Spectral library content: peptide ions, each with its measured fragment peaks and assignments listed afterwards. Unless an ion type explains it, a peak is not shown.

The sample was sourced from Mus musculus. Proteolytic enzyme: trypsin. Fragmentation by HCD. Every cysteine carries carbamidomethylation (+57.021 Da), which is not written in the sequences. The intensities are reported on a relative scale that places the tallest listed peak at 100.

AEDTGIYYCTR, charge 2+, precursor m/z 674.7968
173.091 = 22.1% a2
175.119 = 8.4% y1
189.086 = 6.8% internal-DT-CO
201.087 = 26.0% b2
217.082 = 8.2% internal-DT
276.170 = 7.3% y2
316.115 = 8.4% b3
436.198 = 9.9% y3
599.263 = 22.4% y4
762.328 = 100.0% y5
875.410 = 25.0% y6
932.430 = 57.8% y7
1033.482 = 28.3% y8
1148.510 = 35.7% y9
Certainty: 99%